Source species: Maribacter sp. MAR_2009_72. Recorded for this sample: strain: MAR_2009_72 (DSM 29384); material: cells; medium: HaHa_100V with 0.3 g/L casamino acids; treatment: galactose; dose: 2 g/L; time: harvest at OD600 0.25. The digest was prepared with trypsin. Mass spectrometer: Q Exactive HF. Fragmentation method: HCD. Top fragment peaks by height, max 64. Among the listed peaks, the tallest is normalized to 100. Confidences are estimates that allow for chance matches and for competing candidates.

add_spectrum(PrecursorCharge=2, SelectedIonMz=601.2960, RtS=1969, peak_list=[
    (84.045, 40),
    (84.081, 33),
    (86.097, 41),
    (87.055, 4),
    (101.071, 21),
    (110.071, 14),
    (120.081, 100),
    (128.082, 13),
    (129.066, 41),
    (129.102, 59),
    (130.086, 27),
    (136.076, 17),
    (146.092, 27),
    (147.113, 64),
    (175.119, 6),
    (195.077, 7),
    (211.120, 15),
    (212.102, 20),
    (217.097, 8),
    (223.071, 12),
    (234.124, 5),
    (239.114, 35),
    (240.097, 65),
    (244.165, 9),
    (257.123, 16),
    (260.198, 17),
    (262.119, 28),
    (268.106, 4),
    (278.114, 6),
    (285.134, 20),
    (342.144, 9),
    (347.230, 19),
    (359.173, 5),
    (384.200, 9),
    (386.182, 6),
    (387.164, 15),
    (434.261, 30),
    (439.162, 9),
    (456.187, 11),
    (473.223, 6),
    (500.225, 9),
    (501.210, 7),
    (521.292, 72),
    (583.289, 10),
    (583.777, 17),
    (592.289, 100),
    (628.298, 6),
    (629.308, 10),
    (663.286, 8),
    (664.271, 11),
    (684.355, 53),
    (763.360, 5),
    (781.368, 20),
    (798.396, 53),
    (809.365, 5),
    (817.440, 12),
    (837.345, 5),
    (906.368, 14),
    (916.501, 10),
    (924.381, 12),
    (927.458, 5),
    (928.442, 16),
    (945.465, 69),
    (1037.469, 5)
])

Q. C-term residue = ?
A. Lysine [K].

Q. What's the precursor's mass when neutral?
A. Multiplying (m/z − 1.00728) by 2 gives a neutral mass of 1200.577 Da.

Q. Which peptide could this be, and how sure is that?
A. QQFNYSSSLK [very high, 99%]

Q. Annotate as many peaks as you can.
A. 147.113: y1 | 260.198: y2 | 347.230: y3 | 434.261: y4 | 521.292: y5 | 684.355: y6 | 798.396: y7 | 945.465: y8 | 257.123: b2 | 129.102: y1-H2O | 130.086: y1-NH3 | 781.368: y7-NH3 | 927.458: y8-H2O | 928.442: y8-NH3 | 239.114: b2-H2O | 240.097: b2-NH3 | 386.182: b3-H2O | 387.164: b3-NH3 | 500.225: b4-H2O | 501.210: b4-NH3 | 663.286: b5-H2O | 664.271: b5-NH3 | 837.345: b7-H2O | 924.381: b8-H2O | 1037.469: b9-H2O | 101.071: a1 | 592.289: p-H2O²⁺ | 234.124: int FN-CO | 262.119: int FN | 278.114: int NY | 84.045: Imm-Q-NH3 | 84.081: Imm-K-NH3 | 86.097: Imm-L/I | 87.055: Imm-N | 120.081: Imm-F | 136.076: Imm-Y

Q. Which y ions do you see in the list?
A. y1, y2, y3, y4, y5, y6, y7 and y8.

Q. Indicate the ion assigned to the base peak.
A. The ion at m/z 120.081 is Imm-F, corresponding to the immonium ion of phenylalanine.

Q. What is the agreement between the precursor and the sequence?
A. We calculate m/z 601.2960, so the error is 0.0 ppm.

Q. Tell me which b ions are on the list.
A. b2.